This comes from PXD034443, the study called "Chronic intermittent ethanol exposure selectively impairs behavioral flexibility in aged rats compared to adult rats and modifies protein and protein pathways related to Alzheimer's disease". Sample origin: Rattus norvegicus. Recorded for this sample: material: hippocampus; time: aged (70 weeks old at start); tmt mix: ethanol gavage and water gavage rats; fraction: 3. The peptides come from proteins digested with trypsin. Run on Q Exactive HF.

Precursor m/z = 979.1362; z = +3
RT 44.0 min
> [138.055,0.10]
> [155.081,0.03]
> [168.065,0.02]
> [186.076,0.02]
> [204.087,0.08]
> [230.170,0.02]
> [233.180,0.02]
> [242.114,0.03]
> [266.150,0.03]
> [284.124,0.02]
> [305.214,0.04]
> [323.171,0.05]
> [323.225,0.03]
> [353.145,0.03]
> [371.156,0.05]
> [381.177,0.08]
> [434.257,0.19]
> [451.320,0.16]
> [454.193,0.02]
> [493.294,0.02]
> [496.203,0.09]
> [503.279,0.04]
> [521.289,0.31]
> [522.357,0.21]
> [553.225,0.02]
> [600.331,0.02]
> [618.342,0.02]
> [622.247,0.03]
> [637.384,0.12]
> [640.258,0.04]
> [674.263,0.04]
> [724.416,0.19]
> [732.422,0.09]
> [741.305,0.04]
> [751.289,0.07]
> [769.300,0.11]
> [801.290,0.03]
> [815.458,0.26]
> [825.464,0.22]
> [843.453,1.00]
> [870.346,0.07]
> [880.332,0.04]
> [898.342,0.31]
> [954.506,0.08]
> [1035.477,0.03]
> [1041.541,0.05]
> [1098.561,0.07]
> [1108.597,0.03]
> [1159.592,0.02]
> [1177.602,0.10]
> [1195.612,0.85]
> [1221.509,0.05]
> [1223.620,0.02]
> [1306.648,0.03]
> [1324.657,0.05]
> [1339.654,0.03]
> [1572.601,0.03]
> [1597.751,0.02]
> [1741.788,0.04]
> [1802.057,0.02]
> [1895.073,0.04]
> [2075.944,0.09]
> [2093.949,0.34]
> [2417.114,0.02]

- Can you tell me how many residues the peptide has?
  Peptide length = 23 residues.

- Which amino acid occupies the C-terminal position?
  K, that is, lysine.

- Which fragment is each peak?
  y1 +K[TMTpro]: 451.320
y2 +A: 522.357
y3 +D: 637.384
y4 +S: 724.416
y5 +T: 825.464
y6 +E: 954.506
y7 +S: 1041.541
y8 +G: 1098.561
y9 +P: 1195.612
y10 +E: 1324.657
y13 +GSE: 1597.751
b1 +[TMTpro]-E: 434.257
b2 +S: 521.289
b3 +P: 618.342
b5 +PQ: 843.453
b8 +PPA: 1108.597
b9 +D: 1223.620
y9-18: 1177.602
y10-18: 1306.648
b2-18: 503.279
b3-18: 600.331
a2: 493.294
a5: 815.458
PG internal: 155.081
PGS internal: 242.114
PPA internal: 266.150
PAD internal: 284.124
PPQ internal: 323.171
EPGS internal: 371.156
PPAD internal: 381.177
PPADD internal: 496.203
PPADDG internal: 553.225
cleaved tag: 305.214

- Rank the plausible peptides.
  [TMTpro]-ESPPQPPADDGSEEPGSETSDAK[TMTpro]
Conf.: 99%

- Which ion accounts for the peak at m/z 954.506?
  m/z 954.506 is labelled y6, which refers to the last 6 residues (ETSDAK), charge 1+.

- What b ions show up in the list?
  b1, b2, b3, b5, b8 and b9.